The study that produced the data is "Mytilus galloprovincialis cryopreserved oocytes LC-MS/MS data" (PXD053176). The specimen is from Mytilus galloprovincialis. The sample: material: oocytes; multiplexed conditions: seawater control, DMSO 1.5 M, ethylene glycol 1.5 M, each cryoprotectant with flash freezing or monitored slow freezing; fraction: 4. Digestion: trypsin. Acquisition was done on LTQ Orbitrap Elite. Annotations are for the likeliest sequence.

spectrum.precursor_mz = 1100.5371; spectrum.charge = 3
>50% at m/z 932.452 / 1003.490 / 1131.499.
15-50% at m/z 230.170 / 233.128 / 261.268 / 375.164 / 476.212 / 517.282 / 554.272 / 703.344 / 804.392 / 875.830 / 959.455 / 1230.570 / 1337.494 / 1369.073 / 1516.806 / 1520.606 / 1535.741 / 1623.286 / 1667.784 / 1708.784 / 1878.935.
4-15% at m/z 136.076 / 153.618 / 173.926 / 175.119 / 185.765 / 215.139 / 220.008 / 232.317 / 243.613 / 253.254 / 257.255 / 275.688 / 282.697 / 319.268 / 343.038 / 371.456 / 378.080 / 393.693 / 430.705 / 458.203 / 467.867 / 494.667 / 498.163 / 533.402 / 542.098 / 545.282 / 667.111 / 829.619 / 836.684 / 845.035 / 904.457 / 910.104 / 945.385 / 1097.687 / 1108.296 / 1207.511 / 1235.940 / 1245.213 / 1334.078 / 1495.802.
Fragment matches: b_8 1003.490, b_7 932.452, y_10 1131.499, b_5 703.344, y_11 1230.570, b_3 517.282, y_8 959.455, b_6 804.392, y_15 1708.784, internal PYNT 476.212, y_4-H2O 554.272, internal PYN 375.164, intact tag 230.170, y_1 175.119, internal TL 215.139, a_7 904.457, immonium Y 136.076
Putative peptide: [+229.1629]-ATDADTQAPYNTLTYTIVGDSTAQSYFR
Certainty: 0.90
Monoisotopic mass: 3298.5833 Da
Backbone bonds with an ion: 10 of 27
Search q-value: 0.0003
Protein's organism: Mytilus galloprovincialis
Precursor neutral mass: 3298.589 Da